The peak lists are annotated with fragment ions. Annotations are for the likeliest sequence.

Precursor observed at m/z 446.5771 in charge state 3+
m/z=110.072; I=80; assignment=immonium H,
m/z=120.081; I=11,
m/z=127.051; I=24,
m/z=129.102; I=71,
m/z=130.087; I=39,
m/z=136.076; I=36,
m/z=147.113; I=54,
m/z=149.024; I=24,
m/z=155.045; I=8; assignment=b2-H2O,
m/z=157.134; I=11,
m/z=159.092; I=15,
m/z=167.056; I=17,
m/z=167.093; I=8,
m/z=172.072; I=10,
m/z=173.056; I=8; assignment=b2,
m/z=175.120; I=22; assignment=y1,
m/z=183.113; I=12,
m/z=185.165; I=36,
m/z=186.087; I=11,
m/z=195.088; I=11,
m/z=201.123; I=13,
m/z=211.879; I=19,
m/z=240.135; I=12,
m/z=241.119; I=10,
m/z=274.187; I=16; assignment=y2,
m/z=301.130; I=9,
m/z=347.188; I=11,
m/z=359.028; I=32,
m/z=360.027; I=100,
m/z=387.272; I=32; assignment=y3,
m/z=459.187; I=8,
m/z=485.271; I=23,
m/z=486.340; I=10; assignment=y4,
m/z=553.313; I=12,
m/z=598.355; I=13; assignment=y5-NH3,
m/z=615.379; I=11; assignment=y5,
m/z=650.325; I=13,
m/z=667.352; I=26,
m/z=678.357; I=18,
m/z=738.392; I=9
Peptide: GDGHKVEEVLVR
Reliability: 99%
PTMs: none; Monoisotopic mass: 1336.7099 Da; Precursor error: -0.3 ppm; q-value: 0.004; Protein match: Pantothenate kinase (coaA, P54556); Position in protein: 306-317; Neutral mass: 1336.709 Da

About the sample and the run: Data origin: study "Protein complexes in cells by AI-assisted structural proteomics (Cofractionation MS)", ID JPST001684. The sample derives from Bacillus subtilis subsp. subtilis str. 168. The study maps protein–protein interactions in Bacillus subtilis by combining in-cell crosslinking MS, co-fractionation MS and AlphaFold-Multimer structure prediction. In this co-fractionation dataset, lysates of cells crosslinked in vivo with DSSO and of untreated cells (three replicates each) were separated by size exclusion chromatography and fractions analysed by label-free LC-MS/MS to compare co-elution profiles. The sample: strain: 168. The peptides come from proteins digested with trypsin. The experiment used Q Exactive as its mass spectrometer.